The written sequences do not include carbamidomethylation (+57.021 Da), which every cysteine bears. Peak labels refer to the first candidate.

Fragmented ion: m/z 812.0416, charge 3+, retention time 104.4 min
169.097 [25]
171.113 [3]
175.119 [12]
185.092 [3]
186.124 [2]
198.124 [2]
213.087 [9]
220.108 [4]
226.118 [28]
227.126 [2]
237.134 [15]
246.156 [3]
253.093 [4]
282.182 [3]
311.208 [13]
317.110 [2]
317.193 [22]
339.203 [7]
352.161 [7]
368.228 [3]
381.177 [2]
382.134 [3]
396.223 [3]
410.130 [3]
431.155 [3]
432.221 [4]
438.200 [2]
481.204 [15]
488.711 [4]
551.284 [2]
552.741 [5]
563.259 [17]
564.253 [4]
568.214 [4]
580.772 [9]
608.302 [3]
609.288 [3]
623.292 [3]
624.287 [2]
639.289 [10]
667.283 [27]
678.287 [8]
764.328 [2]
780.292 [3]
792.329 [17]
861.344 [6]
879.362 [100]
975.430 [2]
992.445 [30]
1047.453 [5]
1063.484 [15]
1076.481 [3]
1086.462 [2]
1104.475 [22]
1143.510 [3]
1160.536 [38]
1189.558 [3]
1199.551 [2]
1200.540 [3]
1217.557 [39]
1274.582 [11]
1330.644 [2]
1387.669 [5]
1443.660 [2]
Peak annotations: 879.362 [b_7], 1217.557 [b_11], 1160.536 [y_11], 992.445 [y_9], 226.118 [int(PAG)], 667.283 [b_5], 169.097 [int(PA)], 1104.475 [b_10], 317.193 [y_3], 563.259 [y_5], 792.329 [y_7], 237.134 [b_2], 481.204 [b_4], 1063.484 [y_10], 175.119 [y_1], 1274.582 [b_12], 639.289 [a_5], 580.772 [y_11++], 213.087 [int(PD)], 678.287 [y_6], 352.161 [b_3], 339.203 [int(PAGL)], 861.344 [b_7-H2O], 1387.669 [y_14], 1047.453 [b_9], 552.741 [b_10++], 253.093 [int(HD)], 488.711 [b_8++], 432.221 [y_4], 568.214 [int(HDEW)], 282.182 [int(PAI)], 382.134 [int(HDE)], 609.288 [b_11++], 396.223 [int(PAGLG)], 246.156 [y_2], 1076.481 [a_10], 1200.540 [y_12-NH3], 1189.558 [a_11], 431.155 [int(DEW)], 171.113 [int(GL)], 1143.510 [y_11-NH3], 185.092 [int(PD-CO)], 1199.551 [b_11-H2O], 381.177 [int(PDPA)], 551.284 [int(PDPAGL)], 317.110 [int(SND)], 1330.644 [y_13], 438.200 [int(PDPAG)], 764.328 [b_6], 1086.462 [b_10-H2O]
Proposed sequence: VHDEWPDPAGLGPAISNDMDAAR, confident, 99%
Modifications: none
Molecular formula: C104H156N30O36S
Theoretical neutral mass: 2433.1019 Da
Explained intensity: 92%
Bond coverage: 20 of 22
Protein match: Nucleotidyltransferase (Rmet_2340, Q1LKV9)
Residues: 233-255
Taxon: Cupriavidus metallidurans
Stretches of unproven order: V1-H2, I15-S16

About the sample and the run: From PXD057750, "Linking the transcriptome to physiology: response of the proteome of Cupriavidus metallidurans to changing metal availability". Organism(s): Cupriavidus metallidurans CH34. Conditions of this sample: medium: Tris-buffered mineral salt medium with sodium gluconate. The peptides result from digestion with trypsin. Data were collected with HCD fragmentation on Orbitrap Exploris 480.